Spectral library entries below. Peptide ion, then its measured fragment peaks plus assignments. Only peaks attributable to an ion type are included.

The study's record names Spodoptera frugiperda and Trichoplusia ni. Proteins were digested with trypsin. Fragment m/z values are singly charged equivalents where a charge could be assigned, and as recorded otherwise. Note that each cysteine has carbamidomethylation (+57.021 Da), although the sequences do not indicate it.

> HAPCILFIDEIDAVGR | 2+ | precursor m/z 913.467
pic 110.072 / 33 "H immonium"
pic 120.081 / 3 "F immonium"
pic 133.043 / 3 "C(cam) immonium"
pic 158.092 / 1 "y1-NH3"
pic 175.119 / 5 "y1"
pic 181.108 / 60 "a2"
pic 201.123 / 2 "internal ID-CO"
pic 209.103 / 100 "b2"
pic 215.114 / 2 "y2-NH3"
pic 229.118 / 2 "internal ID"
pic 230.096 / 7 "internal PC-CO"
pic 232.140 / 4 "y2"
pic 246.127 / 3 "internal CI-CO"
pic 258.091 / 31 "internal PC"
pic 261.159 / 1 "internal LF"
pic 274.120 / 4 "internal CI"
pic 288.146 / 2 "b3-H2O"
pic 329.127 / 4 "internal APC"
pic 331.208 / 2 "y3"
pic 358.161 / 7 "internal IDE"
pic 371.174 / 25 "internal PCI"
pic 387.205 / 2 "internal CIL"
pic 402.246 / 31 "y4"
pic 442.211 / 2 "internal APCI"
pic 466.186 / 1 "b4"
pic 484.259 / 8 "internal PCIL"
pic 505.227 / 3 "internal FIDE"
pic 517.273 / 3 "y5"
pic 551.276 / 2 "a5"
pic 579.271 / 2 "b5"
pic 630.356 / 4 "y6"
pic 631.329 / 5 "internal PCILF"
pic 692.356 / 2 "b6"
pic 741.386 / 1 "y7-H2O"
pic 744.411 / 2 "internal PCILFI"
pic 759.398 / 19 "y7"
pic 839.423 / 2 "b7"
pic 874.426 / 14 "y8"
pic 987.509 / 15 "y9"
pic 1134.578 / 27 "y10"
pic 1247.662 / 23 "y11"
pic 1360.747 / 10 "y12"
pic 1520.775 / 5 "y13"
pic 1600.808 / 1 "y14-NH3"
pic 1617.828 / 60 "y14"
pic 1688.868 / 3 "y15"
pic 1825.925 / 3 "prec"
Match probability: 99%

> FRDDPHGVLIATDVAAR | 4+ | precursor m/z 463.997
pic 110.072 / 10 "H immonium"
pic 115.087 / 5 "internal AA-CO"
pic 120.081 / 6 "F immonium"
pic 143.082 / 3 "internal AA"
pic 158.092 / 10 "y1-NH3"
pic 175.119 / 31 "y1"
pic 185.128 / 3 "internal IA"
pic 187.108 / 10 "internal DV-CO"
pic 189.087 / 3 "internal TD-CO"
pic 199.181 / 10 "internal LI-CO"
pic 215.103 / 3 "internal DV"
pic 217.082 / 6 "internal TD"
pic 227.175 / 4 "internal LI"
pic 229.131 / 7 "y2-NH3"
pic 235.120 / 14 "internal PH"
pic 246.156 / 15 "y2"
pic 270.180 / 4 "internal GVL"
pic 287.150 / 4 "b2-NH3"
pic 292.141 / 14 "internal PHG"
pic 300.166 / 6 "y3-NH3"
pic 317.193 / 63 "y3"
pic 391.209 / 12 "a3"
pic 407.241 / 3 "internal HGVL"
pic 416.262 / 41 "y4"
pic 419.203 / 5 "b3"
pic 504.293 / 14 "internal PHGVL"
pic 531.288 / 29 "y5"
pic 534.231 / 100 "b4"
pic 617.377 / 5 "internal PHGVLI"
pic 632.338 / 12 "y6"
pic 685.363 / 15 "y7-H2O"
pic 703.374 / 4 "y7"
pic 740.348 / 13 "a6"
pic 768.343 / 16 "b6"
pic 797.367 / 5 "a7"
pic 825.364 / 76 "b7"
pic 896.438 / 26 "a8"
pic 924.431 / 89 "b8"
pic 1009.516 / 11 "a9"
pic 1037.517 / 62 "b9"
pic 1122.607 / 4 "a10"
pic 1150.601 / 9 "b10"
pic 1221.637 / 3 "b11"
Match probability: 99%

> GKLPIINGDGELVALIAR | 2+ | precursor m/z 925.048
pic 169.097 / 6 "b2-NH3"
pic 175.119 / 26 "y1"
pic 183.149 / 57 "internal LP-CO"
pic 186.124 / 41 "b2"
pic 200.139 / 25 "internal IN-CO"
pic 211.144 / 65 "internal LP"
pic 228.134 / 11 "internal IN"
pic 246.156 / 10 "y2"
pic 281.197 / 29 "b3-H2O"
pic 282.180 / 6 "b3-NH3"
pic 299.208 / 29 "b3"
pic 324.227 / 18 "internal LPI"
pic 339.240 / 18 "internal KLP"
pic 341.217 / 11 "internal IIN"
pic 438.272 / 60 "internal PIIN"
pic 509.344 / 8 "b5"
pic 543.364 / 8 "y5"
pic 642.432 / 7 "y6"
pic 755.512 / 13 "y7"
pic 941.580 / 40 "y9"
pic 1056.610 / 6 "y10"
pic 1113.630 / 38 "y11"
pic 1210.641 / 10 "y12-NH3"
pic 1227.671 / 76 "y12"
pic 1340.757 / 56 "y13"
pic 1453.841 / 12 "y14"
pic 1533.875 / 6 "y15-NH3"
pic 1550.894 / 100 "y15"
Match probability: 99%

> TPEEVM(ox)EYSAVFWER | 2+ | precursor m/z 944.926
pic 112.087 / 7 "R-NH3 immonium"
pic 120.081 / 22 "F immonium"
pic 136.076 / 12 "Y immonium"
pic 158.092 / 16 "y1-NH3"
pic 159.092 / 8 "W immonium"
pic 171.113 / 41 "a2"
pic 175.119 / 76 "y1"
pic 181.097 / 7 "b2-H2O"
pic 199.108 / 62 "b2"
pic 227.103 / 39 "internal PE"
pic 259.093 / 14 "internal EE"
pic 277.086 / 10 "internal M(ox)E"
pic 287.133 / 9 "y2-NH3"
pic 304.161 / 15 "y2"
pic 310.140 / 21 "b3-H2O"
pic 328.149 / 38 "b3"
pic 356.144 / 57 "internal PEE"
pic 439.181 / 11 "b4-H2O"
pic 455.213 / 18 "internal PEEV"
pic 457.193 / 64 "b4"
pic 473.213 / 9 "y3-NH3"
pic 490.240 / 22 "y3"
pic 528.267 / 15 "a5"
pic 538.249 / 15 "b5-H2O"
pic 556.263 / 16 "b5"
pic 620.280 / 9 "y4-NH3"
pic 637.308 / 34 "y4"
pic 736.380 / 17 "y5"
pic 807.415 / 22 "y6"
pic 894.448 / 57 "y7"
pic 1057.509 / 67 "y8"
pic 1186.553 / 67 "y9"
pic 1269.588 / 100 "y10-CH4SO"
pic 1333.587 / 30 "y10"
pic 1368.657 / 48 "y11-CH4SO"
pic 1432.657 / 11 "y11"
pic 1497.696 / 28 "y12-CH4SO"
pic 1626.741 / 20 "y13-CH4SO"
Match probability: 99%

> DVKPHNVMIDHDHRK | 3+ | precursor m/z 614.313
pic 110.072 / 17 "H immonium"
pic 129.102 / 100 "y1-H2O"
pic 130.086 / 2 "y1-NH3"
pic 147.113 / 5 "y1"
pic 187.108 / 14 "a2"
pic 207.125 / 5 "internal PH-CO"
pic 226.156 / 2 "internal KP"
pic 235.119 / 19 "internal PH"
pic 252.110 / 5 "internal HN"
pic 253.095 / 1 "internal DH"
pic 289.159 / 1 "b5²⁺"
pic 346.180 / 4 "b6²⁺"
pic 346.684 / 6 "y5²⁺"
pic 349.164 / 8 "internal PHN"
pic 395.715 / 1 "b7²⁺"
pic 440.273 / 24 "y3"
pic 448.232 / 2 "internal PHNV"
pic 546.256 / 1 "internal HDHR"
pic 555.299 / 2 "y4"
pic 623.806 / 2 "y10-H2O²⁺"
pic 632.813 / 2 "y10²⁺"
pic 692.357 / 12 "y5"
pic 692.841 / 1 "y11-NH3²⁺"
pic 701.343 / 7 "b12²⁺"
pic 741.360 / 2 "y12-NH3²⁺"
pic 807.385 / 7 "y6"
pic 920.465 / 4 "y7"
pic 1051.517 / 4 "y8"
pic 1150.573 / 2 "y9"
pic 1264.627 / 4 "y10"
pic 1498.729 / 15 "y12"
Match probability: 99%